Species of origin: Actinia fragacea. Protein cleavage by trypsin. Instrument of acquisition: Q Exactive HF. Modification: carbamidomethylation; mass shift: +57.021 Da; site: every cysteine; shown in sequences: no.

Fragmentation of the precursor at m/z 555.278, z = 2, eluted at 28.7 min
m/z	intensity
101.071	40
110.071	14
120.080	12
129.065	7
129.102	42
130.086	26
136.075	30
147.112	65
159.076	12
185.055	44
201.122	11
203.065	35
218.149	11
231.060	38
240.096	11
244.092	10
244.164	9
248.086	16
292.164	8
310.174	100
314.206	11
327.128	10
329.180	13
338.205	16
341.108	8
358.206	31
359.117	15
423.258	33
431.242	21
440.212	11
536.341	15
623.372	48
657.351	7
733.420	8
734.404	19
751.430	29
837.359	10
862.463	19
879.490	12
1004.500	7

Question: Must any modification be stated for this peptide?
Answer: None.

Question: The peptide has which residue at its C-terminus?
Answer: Lysine, i.e. K.

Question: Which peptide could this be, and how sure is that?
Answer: DDQQSLIYK [99%]

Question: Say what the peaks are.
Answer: y1 147.112, y2 310.174, y3 423.258, y4 536.341, y5 623.372, y6 751.430, y7 879.490, b2 231.060, b3 359.117, y1-H2O 129.102, y1-NH3 130.086, y2-H2O 292.164, y6-H2O 733.420, y6-NH3 734.404, y7-NH3 862.463, y7-H2O^2 431.242, b3-H2O 341.108, a2 203.065, int SL 201.122, int DQ 244.092, int SLI 314.206, int QSL 329.180, immonium Q 101.071, immonium Y 136.075

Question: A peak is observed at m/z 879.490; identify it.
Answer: Peak at m/z 879.490, assigned y7: the last 7 residues (QQSLIYK), charge 1+.

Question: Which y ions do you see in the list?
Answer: y1, y2, y3, y4, y5, y6 and y7.

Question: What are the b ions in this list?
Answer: b2 and b3.

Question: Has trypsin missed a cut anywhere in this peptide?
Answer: Count: 0.